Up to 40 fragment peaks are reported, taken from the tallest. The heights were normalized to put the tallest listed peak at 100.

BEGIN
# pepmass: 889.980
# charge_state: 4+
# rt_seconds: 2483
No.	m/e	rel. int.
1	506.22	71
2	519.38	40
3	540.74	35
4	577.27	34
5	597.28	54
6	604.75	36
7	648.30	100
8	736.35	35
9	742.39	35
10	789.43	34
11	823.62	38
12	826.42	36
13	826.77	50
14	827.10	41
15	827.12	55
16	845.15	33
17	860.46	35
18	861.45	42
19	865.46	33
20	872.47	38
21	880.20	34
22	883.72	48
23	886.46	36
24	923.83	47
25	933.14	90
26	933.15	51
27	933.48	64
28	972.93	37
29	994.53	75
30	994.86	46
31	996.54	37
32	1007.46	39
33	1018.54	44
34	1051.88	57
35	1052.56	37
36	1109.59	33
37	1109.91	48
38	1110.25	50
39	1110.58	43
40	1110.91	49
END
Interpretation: TKPHINIGTIGHVDHGKTTLTAAITM(ox)ALAATGNSK
Certainty: very likely, 90%
Modifications: oxidation on M26; Elemental formula: C153H258N46O49S; Calculated monoisotopic mass: 3555.8832 Da; Cleavages seen: 3 of 34; Source protein: Elongation factor Tu, chloroplastic (tufA, P02991); Observed mass: 3555.891 Da
Peaks accounted for:
506.22  y5
577.27  y6 or b5
648.30  y7
861.45  b8

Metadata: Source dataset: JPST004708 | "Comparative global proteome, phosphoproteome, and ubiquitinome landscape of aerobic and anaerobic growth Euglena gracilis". The sample material stems from Euglena gracilis. Conditions of this sample: strain: NIES-48; material: cells; treatment: aerobic; medium: nitrogen-free modified Cramer-Myers medium pH 3.5; extract: K-epsilon-GG ubiquitin remnant peptide enrichment; method: timsTOF HT, 60 min gradient, DDA. Digestion was done with trypsin. The fragment scans are low resolution (about ±0.5 m/z).